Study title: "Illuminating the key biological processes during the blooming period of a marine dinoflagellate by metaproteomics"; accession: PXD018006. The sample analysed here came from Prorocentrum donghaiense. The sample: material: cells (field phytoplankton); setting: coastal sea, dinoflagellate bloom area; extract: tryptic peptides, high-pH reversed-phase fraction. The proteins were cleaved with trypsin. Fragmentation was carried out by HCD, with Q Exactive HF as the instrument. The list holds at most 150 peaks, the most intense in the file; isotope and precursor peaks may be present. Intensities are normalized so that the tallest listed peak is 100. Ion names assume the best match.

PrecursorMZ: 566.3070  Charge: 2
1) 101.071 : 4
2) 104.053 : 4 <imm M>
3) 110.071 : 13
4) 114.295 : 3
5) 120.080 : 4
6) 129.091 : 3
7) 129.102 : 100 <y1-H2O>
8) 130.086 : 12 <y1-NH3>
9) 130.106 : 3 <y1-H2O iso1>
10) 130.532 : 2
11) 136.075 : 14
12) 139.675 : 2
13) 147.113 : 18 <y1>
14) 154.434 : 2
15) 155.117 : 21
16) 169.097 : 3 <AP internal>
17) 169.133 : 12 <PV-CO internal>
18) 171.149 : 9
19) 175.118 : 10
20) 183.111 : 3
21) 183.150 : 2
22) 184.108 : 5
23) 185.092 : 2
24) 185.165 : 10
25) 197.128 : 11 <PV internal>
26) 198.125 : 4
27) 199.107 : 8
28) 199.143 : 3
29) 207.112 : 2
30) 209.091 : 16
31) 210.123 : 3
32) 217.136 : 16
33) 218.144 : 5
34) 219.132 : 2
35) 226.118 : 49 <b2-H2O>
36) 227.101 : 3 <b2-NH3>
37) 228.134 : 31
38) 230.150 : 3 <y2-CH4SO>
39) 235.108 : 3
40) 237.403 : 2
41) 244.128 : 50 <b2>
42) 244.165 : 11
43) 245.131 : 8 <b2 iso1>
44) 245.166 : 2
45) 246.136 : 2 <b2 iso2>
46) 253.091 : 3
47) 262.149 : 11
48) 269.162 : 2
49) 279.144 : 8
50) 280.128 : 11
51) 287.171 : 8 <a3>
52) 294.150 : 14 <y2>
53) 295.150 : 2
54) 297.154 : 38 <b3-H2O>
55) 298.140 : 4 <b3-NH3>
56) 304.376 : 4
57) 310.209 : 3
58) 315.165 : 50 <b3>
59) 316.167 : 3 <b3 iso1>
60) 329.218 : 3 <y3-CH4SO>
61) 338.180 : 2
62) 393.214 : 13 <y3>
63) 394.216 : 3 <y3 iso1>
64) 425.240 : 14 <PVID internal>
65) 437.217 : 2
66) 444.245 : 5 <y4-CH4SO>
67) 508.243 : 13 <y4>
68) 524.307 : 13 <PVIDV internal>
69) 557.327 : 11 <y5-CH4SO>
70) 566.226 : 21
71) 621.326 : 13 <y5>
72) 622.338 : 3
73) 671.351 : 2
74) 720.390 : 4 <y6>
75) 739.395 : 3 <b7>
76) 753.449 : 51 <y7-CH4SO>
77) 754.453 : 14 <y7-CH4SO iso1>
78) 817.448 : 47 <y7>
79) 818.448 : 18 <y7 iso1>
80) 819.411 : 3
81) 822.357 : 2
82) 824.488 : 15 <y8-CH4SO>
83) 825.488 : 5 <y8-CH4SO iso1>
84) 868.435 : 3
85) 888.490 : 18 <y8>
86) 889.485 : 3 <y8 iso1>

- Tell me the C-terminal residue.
  Lysine (K)

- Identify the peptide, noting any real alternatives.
  DKAPVIDVM[Oxidation]K
Match confidence: confident
Alternatives: none